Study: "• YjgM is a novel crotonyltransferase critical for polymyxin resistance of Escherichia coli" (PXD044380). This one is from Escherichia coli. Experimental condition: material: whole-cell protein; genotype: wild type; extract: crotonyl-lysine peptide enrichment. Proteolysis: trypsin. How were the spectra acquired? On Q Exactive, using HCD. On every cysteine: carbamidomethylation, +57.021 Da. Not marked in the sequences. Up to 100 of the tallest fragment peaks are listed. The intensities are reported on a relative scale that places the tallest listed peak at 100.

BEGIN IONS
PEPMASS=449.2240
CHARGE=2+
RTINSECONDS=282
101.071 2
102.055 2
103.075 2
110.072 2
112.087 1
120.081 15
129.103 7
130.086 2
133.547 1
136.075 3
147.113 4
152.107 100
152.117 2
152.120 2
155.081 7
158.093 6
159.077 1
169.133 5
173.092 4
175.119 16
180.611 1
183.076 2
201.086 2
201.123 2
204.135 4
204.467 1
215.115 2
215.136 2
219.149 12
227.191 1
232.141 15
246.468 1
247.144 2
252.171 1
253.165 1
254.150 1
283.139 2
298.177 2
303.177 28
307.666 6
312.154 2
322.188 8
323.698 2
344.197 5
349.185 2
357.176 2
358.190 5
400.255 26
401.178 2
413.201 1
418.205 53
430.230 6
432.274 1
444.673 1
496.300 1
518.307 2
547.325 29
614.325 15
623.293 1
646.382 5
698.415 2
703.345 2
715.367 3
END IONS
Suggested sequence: (-17.03)-QATK(+68.03)DAGR
Reliability: confident, 99%
PTMs: cyclisation to pyroglutamate on the N-terminus and crotonylation on K4
Formula: C37H60N12O14
Monoisotopic mass: 896.4352 Da
Precursor mass error: -1.9 ppm
Matched intensity: 37%
Backbone bonds with an ion: 6 of 7
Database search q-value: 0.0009
Neutral mass: 896.433 Da
Annotation:
101.071: immonium Q
112.087: immonium R-NH3
155.081: a2
158.093: y1-NH3
175.119: y1
183.076: b2
215.115: y2-NH3
232.141: y2
303.177: y3
307.666: y5²⁺
349.185: y6-H2O²⁺
358.190: y6²⁺
401.178: y4-NH3
413.201: int. TK(+68.03)D
418.205: y4
614.325: y5
715.367: y6